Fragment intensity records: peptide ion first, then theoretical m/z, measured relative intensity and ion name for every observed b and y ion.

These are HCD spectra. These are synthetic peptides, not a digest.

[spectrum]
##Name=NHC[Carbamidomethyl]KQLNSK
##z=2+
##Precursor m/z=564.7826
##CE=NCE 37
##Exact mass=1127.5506
mass|rel. int.|ion
147.113|999|y1
234.145|400|y2
252.109|619|b2
348.188|260|y3
412.140|180|b3
461.272|230|y4
507.761|240|y8^2
540.235|70|b4
589.330|140|y5
717.425|190|y6
781.377|100|b6
877.456|400|y7

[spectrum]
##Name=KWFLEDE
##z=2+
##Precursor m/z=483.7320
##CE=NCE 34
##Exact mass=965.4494
mass|rel. int.|ion
148.060|999|y1
263.087|799|y2
315.182|230|b2
392.130|40|y3
462.250|290|b3
575.334|300|b4
704.377|160|b5
819.404|140|b6

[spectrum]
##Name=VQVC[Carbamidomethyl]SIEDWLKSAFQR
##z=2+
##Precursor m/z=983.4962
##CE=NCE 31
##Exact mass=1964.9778
mass|rel. int.|ion
175.119|110|y1
228.134|999|b2
303.178|50|y2
327.203|250|b3
450.246|100|y3
487.233|50|b4
518.290|20|y8^2
521.283|140|y4
574.265|40|b5
575.804|10|y9^2
608.315|440|y5
640.325|30|y10^2
687.349|30|b6
696.867|30|y11^2
736.410|340|y6
740.383|50|y12^2
816.392|20|b7
820.398|190|y13^2
849.494|220|y7
869.933|260|y14^2
931.419|50|b8
933.962|50|y15^2
1035.573|390|y8
1117.498|20|b9
1150.600|260|y9
1230.582|20|b10
1279.643|390|y10
1392.727|140|y11
1445.709|20|b12
1479.759|260|y12
1639.790|260|y13
1738.858|150|y14

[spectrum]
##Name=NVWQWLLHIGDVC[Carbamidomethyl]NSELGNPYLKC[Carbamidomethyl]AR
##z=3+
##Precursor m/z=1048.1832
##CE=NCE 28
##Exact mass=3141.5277
mass|rel. int.|ion
175.119|141|y1
214.119|464|b2
246.156|42|y2
400.198|295|b3
406.187|295|y3
454.245|338|y7^2
511.266|155|y8^2
528.257|281|b4
534.282|211|y4
539.777|169|y9^2
596.319|197|y10^2
647.366|155|y5
681.851|28|b11^2
704.356|84|y12^2
714.336|281|b5
731.385|28|b12^2
761.378|113|y13^2
810.429|84|y6
811.401|56|b13^2
827.420|253|b6
841.393|113|y14^2
890.927|324|y15^2
907.482|872|y7
911.938|70|b15^2
940.504|141|b7
948.441|56|y16^2
976.460|70|b16^2
976.951|746|y17^2
1021.525|197|y8
1033.002|28|b17^2
1033.493|577|y18^2
1061.512|155|b18^2
1077.563|253|b8
1078.546|718|y9
1102.023|999|y19^2
1118.534|56|b19^2
1158.565|633|y20^2
1190.647|239|b9
1191.630|422|y10
1215.107|422|y21^2
1247.668|42|b10
1308.146|549|y22^2
1320.673|113|y11
1362.695|127|b11
1372.176|281|y23^2
1407.705|56|y12
1449.197|28|b24^2
1461.764|155|b12
1465.215|253|y24^2
1521.748|70|y13
1621.794|28|b13
1681.778|28|y14
1735.837|28|b14
1780.847|28|y15
1952.895|42|y17

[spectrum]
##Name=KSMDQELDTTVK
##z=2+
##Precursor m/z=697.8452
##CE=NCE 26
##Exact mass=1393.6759
mass|rel. int.|ion
147.113|500|y1
246.181|333|y2
448.277|833|y4
462.202|666|b4
676.388|333|y6
805.430|166|y7
933.489|500|y8
947.414|666|b8
1048.516|333|y9
1149.509|333|b10
1179.556|333|y10
1248.578|333|b11
1266.588|999|y11

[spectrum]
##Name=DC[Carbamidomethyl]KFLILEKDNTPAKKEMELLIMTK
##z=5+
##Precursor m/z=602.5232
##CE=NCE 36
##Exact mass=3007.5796
mass|rel. int.|ion
147.113|569|y1
246.646|90|y4^2
248.160|999|y2
276.065|350|b2
303.188|70|y5^2
332.660|40|b5^2
359.730|20|y6^2
379.201|919|y3
389.202|40|b6^2
404.160|170|b3
445.744|10|b7^2
492.285|779|y4
511.291|60|y13^3
549.280|60|b14^3
551.228|330|b4
574.313|70|b9^2
605.369|370|y5
618.341|60|y10^2
621.330|10|y16^3
631.826|60|b10^2
664.029|90|y17^3
664.312|420|b5
677.691|20|b17^3
682.388|50|y11^2
688.848|70|b11^2
707.043|60|y18^3
717.907|40|y12^2
718.453|120|y6
721.371|20|b18^3
744.737|100|y19^3
764.385|60|b19^3
766.433|150|y13^2
777.396|180|b6
782.432|50|y20^3
802.080|60|b20^3
816.957|10|y14^2
839.775|20|b21^3
847.496|40|y7
873.978|20|y15^2
890.480|30|b7
931.492|50|y16^2
978.536|40|y8
995.539|30|y17^2
1019.523|20|b8
1060.061|20|y18^2
1107.579|30|y9

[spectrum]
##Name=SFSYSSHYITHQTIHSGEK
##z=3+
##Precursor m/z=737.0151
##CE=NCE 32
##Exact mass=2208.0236
mass|rel. int.|ion
147.113|60|y1
235.108|420|b2
322.140|150|b3
333.177|60|y3
420.209|210|y4
518.762|60|y9^2
557.268|240|y5
670.352|140|y6
719.823|70|b12^2
771.400|230|y7
775.889|180|y13^2
819.405|60|y14^2
862.921|410|y15^2
899.458|210|y8
944.453|320|y16^2
987.969|999|y17^2
1036.517|160|y9
1137.565|220|y10
1250.649|200|y11
1413.712|60|y12

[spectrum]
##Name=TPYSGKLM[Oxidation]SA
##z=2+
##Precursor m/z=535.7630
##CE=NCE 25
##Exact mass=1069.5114
mass|rel. int.|ion
177.087|80|y2
199.108|270|b2
324.122|30|y3
362.171|130|b3
436.713|270|y8^2
437.206|120|y4
447.723|60|b8^2
449.203|80|b4
485.239|999|y9^2
491.239|90|b9^2
565.301|20|y5
622.323|220|y6
634.320|20|b6
709.355|470|y7
747.404|30|b7
872.418|539|y8
894.439|60|b8
969.471|50|y9